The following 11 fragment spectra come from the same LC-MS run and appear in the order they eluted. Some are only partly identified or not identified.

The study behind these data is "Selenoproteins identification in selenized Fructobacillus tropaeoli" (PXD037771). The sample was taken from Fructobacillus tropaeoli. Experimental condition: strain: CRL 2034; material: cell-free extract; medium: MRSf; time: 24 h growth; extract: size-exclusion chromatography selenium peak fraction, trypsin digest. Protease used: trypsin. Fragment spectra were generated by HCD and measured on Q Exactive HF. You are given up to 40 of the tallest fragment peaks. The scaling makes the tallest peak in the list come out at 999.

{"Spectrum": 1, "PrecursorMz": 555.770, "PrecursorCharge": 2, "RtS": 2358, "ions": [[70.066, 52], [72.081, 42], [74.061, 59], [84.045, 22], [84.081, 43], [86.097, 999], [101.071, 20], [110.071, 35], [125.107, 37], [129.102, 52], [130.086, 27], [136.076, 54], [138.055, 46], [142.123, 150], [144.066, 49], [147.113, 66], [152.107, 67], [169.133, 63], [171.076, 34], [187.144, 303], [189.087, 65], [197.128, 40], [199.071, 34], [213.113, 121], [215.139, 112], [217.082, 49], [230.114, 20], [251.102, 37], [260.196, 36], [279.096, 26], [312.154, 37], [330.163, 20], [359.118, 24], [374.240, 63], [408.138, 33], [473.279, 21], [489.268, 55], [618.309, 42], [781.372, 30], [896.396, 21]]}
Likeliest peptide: LTDYEDNIK (confidence 0.99)
Formula: C48H75N11O19; Intensity explained: 76%
Ion assignments: 86.097 [imm L/I] | 187.144 [a2] | 215.139 [b2] | 147.113 [y1] | 189.087 [TD-CO internal] | 374.240 [y3] | 74.061 [imm T] | 489.268 [y4] | 136.076 [imm Y] | 129.102 [y1-H2O] | 217.082 [TD internal] | 84.081 [imm K-NH3] | 618.309 [y5] | 197.128 [b2-H2O] | 312.154 [b3-H2O] | 251.102 [DY-CO internal] | 260.196 [y2] | 199.071 [TD-H2O internal] | 408.138 [DYE internal] | 781.372 [y6] | 130.086 [y1-NH3] | 279.096 [DY internal] | 359.118 [EDN internal] | 84.045 [imm E-H2O] | 896.396 [y7] | 330.163 [b3]

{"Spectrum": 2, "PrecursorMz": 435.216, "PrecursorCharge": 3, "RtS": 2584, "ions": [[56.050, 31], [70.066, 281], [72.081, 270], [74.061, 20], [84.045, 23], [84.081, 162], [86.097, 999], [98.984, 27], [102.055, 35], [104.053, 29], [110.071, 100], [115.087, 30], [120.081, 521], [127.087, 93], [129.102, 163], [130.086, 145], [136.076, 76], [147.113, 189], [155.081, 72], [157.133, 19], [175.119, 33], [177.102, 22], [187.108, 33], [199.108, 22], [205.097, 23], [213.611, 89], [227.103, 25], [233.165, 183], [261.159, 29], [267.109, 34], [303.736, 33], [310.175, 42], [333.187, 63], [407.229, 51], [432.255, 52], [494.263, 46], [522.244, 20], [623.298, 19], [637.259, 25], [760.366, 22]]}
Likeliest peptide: LFGPEHESPYK (confidence 0.99)
Formula: C61H86N14O18; Intensity explained: 82%; From protein: Histidine--tRNA ligase (hisS, A0ABN9YIN2)
Ion assignments: 86.097 [imm L/I] | 120.081 [imm F] | 70.066 [imm P] | 147.113 [y1] | 233.165 [a2] | 129.102 [y1-H2O] | 84.081 [imm K-NH3] | 130.086 [y1-NH3] | 110.071 [imm H] | 127.087 [GP-CO internal] | 136.076 [imm Y] | 155.081 [GP internal] | 407.229 [y3] | 494.263 [y4] | 310.175 [y2] | 102.055 [imm E] | 267.109 [EH internal] | 261.159 [b2] | 227.103 [PE internal] | 84.045 [imm E-H2O] | 205.097 [FG internal] | 199.108 [PE-CO internal] | 760.366 [y6] | 177.102 [FG-CO internal] | 522.244 [y9(2+)] | 74.061 [y1(2+)] | 623.298 [y5]

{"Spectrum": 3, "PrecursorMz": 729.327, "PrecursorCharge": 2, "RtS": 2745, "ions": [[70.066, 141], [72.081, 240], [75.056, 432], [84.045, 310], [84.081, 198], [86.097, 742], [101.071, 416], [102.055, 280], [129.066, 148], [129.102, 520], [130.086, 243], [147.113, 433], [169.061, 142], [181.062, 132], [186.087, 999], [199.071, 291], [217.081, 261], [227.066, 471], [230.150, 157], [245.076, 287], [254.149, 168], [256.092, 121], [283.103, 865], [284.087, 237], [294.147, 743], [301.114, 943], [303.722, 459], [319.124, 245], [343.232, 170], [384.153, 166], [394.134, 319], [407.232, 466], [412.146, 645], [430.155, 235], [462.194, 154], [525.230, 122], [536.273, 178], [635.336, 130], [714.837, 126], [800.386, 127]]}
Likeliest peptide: EDGQLDTYELM(ox)K (confidence 0.99)
Formula: C61H96N14O25S; Intensity explained: 69%; From protein: DNA-directed RNA polymerase subunit beta (rpoB, A0A3F3HHE0)
Ion assignments: 186.087 [GQ internal] | 301.114 [DGQ internal] | 294.147 [y2] | 86.097 [imm L/I] | 412.146 [b4-H2O] | 129.102 [y1-H2O] | 227.066 [b2-H2O] | 407.232 [y3] | 147.113 [y1] | 101.071 [imm Q] | 84.045 [imm E-H2O] | 245.076 [b2] | 102.055 [a1] | 217.081 [a2] | 130.086 [y1-NH3] | 284.087 [b3-H2O] | 430.155 [b4] | 84.081 [imm K-NH3] | 536.273 [y4] | 343.232 [y3-CH4SO] | 230.150 [y2-CH4SO] | 635.336 [y5-CH4SO] | 800.386 [y6] | 525.230 [b5-H2O]

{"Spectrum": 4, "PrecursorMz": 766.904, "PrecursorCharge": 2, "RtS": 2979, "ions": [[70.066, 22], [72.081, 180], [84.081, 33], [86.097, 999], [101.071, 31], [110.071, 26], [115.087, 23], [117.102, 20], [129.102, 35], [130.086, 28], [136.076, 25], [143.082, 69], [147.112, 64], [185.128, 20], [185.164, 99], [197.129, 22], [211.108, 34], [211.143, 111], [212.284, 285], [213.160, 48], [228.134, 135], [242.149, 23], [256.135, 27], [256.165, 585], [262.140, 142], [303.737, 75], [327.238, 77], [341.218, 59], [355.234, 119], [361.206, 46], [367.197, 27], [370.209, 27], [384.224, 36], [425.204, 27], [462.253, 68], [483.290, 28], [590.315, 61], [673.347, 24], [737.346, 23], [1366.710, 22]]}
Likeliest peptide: AAIVQLEAM(ox)GATVDK (confidence 0.99)
Formula: C65H113N17O23S; Intensity explained: 79%; From protein: Glutamyl-tRNA(Gln) amidotransferase subunit A (gatA, A0A3F3H016)
Ion assignments: 86.097 [imm L/I] | 256.165 [b3] | 72.081 [imm V] | 262.140 [y2] | 228.134 [VQ internal] | 355.234 [b4] | 185.164 [IV-CO internal] | 327.238 [a4] | 143.082 [b2] | 462.253 [y4] | 147.112 [y1] | 590.315 [y6] | 341.218 [IVQ internal] | 213.160 [IV internal] | 361.206 [y3] | 129.102 [y1-H2O] | 84.081 [imm K-NH3] | 101.071 [imm Q] | 130.086 [y1-NH3] | 483.290 [b5] | 673.347 [y7-CH4SO] | 737.346 [y7] | 115.087 [a2] | 242.149 [QL internal] | 185.128 [AI internal]

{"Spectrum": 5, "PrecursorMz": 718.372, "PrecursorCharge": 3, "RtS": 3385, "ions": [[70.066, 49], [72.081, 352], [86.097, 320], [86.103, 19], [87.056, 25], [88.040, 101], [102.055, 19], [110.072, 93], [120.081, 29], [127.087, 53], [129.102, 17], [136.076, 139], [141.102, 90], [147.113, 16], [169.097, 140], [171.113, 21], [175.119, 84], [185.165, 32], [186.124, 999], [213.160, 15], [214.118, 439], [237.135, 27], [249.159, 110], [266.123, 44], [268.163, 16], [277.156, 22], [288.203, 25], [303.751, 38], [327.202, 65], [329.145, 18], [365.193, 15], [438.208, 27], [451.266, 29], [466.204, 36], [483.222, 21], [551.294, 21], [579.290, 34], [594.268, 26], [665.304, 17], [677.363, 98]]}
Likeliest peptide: NVIGGDVHQAGSLVEPEYLR (confidence 0.90)
Formula: C94H149N27O31; Intensity explained: 84%; From protein: Alanine--tRNA ligase (alaS, A0ABM9MYZ5)
Ion assignments: 186.124 [a2] | 214.118 [b2] | 72.081 [imm V] | 86.097 [imm L/I] | 136.076 [imm Y] | 249.159 [YL-CO internal] | 88.040 [imm D] | 677.363 [y5] | 110.072 [imm H] | 175.119 [y1] | 327.202 [b3] | 70.066 [imm P] | 266.123 [HQ internal] | 185.165 [VI-CO internal] | 451.266 [y3] | 237.135 [VH internal] | 87.056 [a1] | 288.203 [y2] | 277.156 [YL internal] | 171.113 [IG internal] | 102.055 [imm E] | 329.145 [GGDV internal] | 213.160 [VI internal] | 365.193 [VHQ internal]

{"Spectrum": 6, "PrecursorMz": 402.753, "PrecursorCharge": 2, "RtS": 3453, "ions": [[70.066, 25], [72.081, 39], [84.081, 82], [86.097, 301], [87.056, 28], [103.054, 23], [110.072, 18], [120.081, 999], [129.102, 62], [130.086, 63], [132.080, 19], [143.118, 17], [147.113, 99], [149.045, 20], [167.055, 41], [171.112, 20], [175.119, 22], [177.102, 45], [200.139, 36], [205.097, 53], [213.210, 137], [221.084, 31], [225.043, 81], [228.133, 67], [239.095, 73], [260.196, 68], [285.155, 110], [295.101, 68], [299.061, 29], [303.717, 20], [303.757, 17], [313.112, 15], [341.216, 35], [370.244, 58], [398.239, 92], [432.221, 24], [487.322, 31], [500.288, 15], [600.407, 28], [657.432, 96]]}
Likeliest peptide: FGLNIIK (confidence 0.99)
Formula: C39H65N9O9; Intensity explained: 76%; From protein: GMP synthase [glutamine-hydrolyzing] (guaA, A0ABN9YSB5)
Ion assignments: 120.081 [imm F] | 86.097 [imm L/I] | 285.155 [GLN internal] | 147.113 [y1] | 657.432 [y6] | 398.239 [GLNI internal] | 84.081 [imm K-NH3] | 260.196 [y2] | 228.133 [LN internal] | 130.086 [y1-NH3] | 129.102 [y1-H2O] | 205.097 [b2] | 177.102 [a2] | 200.139 [LN-CO internal] | 341.216 [LNI internal] | 487.322 [y4] | 600.407 [y5] | 87.056 [imm N] | 432.221 [b4] | 171.112 [GL internal] | 143.118 [GL-CO internal]

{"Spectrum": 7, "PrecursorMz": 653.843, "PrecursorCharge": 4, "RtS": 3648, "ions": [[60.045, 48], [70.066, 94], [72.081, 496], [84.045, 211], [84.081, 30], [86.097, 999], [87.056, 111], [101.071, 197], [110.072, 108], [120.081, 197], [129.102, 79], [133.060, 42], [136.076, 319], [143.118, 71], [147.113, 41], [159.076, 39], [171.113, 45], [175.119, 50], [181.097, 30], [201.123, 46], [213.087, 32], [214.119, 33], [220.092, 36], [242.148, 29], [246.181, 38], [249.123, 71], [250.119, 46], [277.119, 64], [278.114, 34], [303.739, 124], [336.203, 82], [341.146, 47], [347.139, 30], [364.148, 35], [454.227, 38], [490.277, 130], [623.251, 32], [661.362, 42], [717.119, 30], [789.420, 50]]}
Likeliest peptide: VVHPDLQVNYQGTDIDLSKPFAR (confidence 0.60)
Ion assignments: 86.097 [imm L/I] | 72.081 [imm V] | 136.076 [imm Y] | 84.045 [imm Q-NH3] | 101.071 [imm Q] | 120.081 [imm F] | 490.277 [y4] | 87.056 [imm N] | 110.072 [imm H] | 70.066 [imm P] | 336.203 [b3] | 175.119 [y1] | 789.420 [b7] | 60.045 [imm S] | 201.123 [LS internal] | 250.119 [NY-CO internal] | 661.362 [b6] | 159.076 [GT internal] | 454.227 [PDLQ internal] | 278.114 [NY internal] | 214.119 [VN internal] | 213.087 [PD internal] | 84.081 [imm K-NH3] | 242.148 [LQ internal]

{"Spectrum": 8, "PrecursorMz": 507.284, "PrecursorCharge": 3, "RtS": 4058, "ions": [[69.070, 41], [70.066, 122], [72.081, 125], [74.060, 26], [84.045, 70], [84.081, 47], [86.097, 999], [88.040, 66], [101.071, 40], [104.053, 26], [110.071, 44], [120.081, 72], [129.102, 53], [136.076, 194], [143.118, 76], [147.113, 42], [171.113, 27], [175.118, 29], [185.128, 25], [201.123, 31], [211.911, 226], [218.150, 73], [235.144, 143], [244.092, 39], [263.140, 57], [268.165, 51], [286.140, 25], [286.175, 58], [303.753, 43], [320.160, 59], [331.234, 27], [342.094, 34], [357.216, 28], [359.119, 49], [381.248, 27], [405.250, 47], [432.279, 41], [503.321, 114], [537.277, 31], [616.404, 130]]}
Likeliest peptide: YVGIDQDILATIAK (confidence 0.99)
Formula: C69H114N16O22; Intensity explained: 79%; From protein: Glutamine-binding protein/glutamine transport system permease (FTRO_0060550, A0A3F3HFX7)
Ion assignments: 86.097 [imm L/I] | 136.076 [imm Y] | 235.144 [a2] | 616.404 [y6] | 72.081 [imm V] | 503.321 [y5] | 143.118 [GI-CO internal] | 218.150 [y2] | 84.045 [imm Q-NH3] | 88.040 [imm D] | 320.160 [b3] | 286.175 [LAT internal] | 263.140 [b2] | 129.102 [y1-H2O] | 268.165 [LAT-H2O internal] | 359.119 [DQD internal] | 84.081 [imm K-NH3] | 147.113 [y1] | 432.279 [y4] | 101.071 [imm Q] | 244.092 [DQ internal] | 201.123 [y2-NH3] | 357.216 [ATIA internal] | 331.234 [y3] | 171.113 [GI internal] | 74.060 [y1(2+)] | 286.140 [GID internal] | 185.128 [LA internal]

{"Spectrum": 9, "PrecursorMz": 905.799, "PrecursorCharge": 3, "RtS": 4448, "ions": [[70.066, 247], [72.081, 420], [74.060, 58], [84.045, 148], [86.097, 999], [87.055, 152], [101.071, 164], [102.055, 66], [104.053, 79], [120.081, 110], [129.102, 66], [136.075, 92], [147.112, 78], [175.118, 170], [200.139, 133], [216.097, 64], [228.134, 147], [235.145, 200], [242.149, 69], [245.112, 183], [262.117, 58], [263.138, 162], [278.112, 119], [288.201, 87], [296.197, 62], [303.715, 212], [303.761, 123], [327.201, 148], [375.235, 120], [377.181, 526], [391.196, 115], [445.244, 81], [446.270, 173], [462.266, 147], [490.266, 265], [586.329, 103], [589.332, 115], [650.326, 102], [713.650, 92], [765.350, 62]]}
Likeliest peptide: VYNLVFGGLTTLDTLQSQDGM(ox)ASLR (confidence 0.90)
Formula: C118H191N31O40S; Intensity explained: 81%; From protein: ribonucleoside-diphosphate reductase (nrdF, A0A3F3HC31)
Ion assignments: 86.097 [imm L/I] | 377.181 [b3] | 72.081 [imm V] | 490.266 [b4] | 235.145 [a2] | 446.270 [y4] | 175.118 [y1] | 101.071 [imm Q] | 263.138 [b2] | 87.055 [imm N] | 84.045 [imm Q-NH3] | 327.201 [NLV internal] | 228.134 [NL internal] | 462.266 [a4] | 200.139 [NL-CO internal] | 375.235 [y3] | 278.112 [YN internal] | 391.196 [YNL internal] | 589.332 [b5] | 120.081 [imm F] | 586.329 [y6-CH4SO] | 650.326 [y6] | 136.075 [imm Y] | 288.201 [y2] | 104.053 [imm M] | 242.149 [LQ internal] | 216.097 [QS internal] | 765.350 [y7] | 74.060 [imm T] | 262.117 [FGG internal]

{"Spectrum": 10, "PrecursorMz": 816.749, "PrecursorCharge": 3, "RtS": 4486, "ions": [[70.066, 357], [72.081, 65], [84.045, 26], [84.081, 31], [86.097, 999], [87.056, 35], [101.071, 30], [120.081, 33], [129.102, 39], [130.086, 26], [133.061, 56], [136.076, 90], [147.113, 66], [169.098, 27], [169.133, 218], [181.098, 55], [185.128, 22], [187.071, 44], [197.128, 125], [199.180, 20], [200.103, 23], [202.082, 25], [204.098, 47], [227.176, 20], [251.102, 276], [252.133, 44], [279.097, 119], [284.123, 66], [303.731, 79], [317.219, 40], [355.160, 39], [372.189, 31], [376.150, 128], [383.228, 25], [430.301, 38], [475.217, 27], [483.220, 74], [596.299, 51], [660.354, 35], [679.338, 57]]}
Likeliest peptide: DYPVPADAQLLISNYQDDLGLK (confidence 0.90)
Formula: C110H170N26O37; Intensity explained: 88%
Ion assignments: 86.097 [imm L/I] | 70.066 [imm P] | 251.102 [a2] | 169.133 [PV-CO internal] | 376.150 [b3] | 197.128 [PV internal] | 279.097 [b2] | 136.076 [imm Y] | 483.220 [PADAQ internal] | 284.123 [PAD internal] | 147.113 [y1] | 72.081 [imm V] | 596.299 [PADAQL internal] | 187.071 [AD internal] | 317.219 [y3] | 355.160 [PADA internal] | 129.102 [y1-H2O] | 430.301 [y4] | 87.056 [imm N] | 660.354 [y6] | 84.081 [imm K-NH3] | 101.071 [imm Q] | 169.098 [PA internal] | 475.217 [b4] | 84.045 [imm Q-NH3] | 130.086 [y1-NH3] | 202.082 [SN internal] | 200.103 [AQ internal] | 199.180 [LL-CO internal] | 227.176 [LL internal]

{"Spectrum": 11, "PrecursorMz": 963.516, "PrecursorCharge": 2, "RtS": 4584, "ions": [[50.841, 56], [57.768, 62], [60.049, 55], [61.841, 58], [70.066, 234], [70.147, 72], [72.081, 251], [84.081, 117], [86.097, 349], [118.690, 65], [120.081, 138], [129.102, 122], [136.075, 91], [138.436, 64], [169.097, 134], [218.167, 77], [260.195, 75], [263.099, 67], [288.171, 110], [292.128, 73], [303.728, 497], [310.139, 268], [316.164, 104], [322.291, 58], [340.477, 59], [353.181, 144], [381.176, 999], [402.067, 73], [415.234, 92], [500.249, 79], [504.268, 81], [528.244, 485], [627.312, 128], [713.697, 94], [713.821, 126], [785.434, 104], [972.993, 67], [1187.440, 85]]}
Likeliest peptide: (pyro)-QTPAFVVSTNLPIADELK (confidence 0.90)
Formula: C88H140N20O28; Intensity explained: 68%; From protein: HPr kinase/phosphorylase (hprK, A0A3F3H8E9)
Ion assignments: 381.176 [b4] | 528.244 [b5] | 86.097 [imm L/I] | 310.139 [b3] | 72.081 [imm V] | 70.066 [imm P] | 353.181 [a4] | 120.081 [imm F] | 169.097 [PA internal] | 627.312 [b6] | 129.102 [y1-H2O] | 84.081 [imm K-NH3] | 316.164 [PAF internal] | 785.434 [y7] | 415.234 [PAFV internal] | 504.268 [y4] | 500.249 [a5] | 260.195 [y2] | 292.128 [b3-H2O]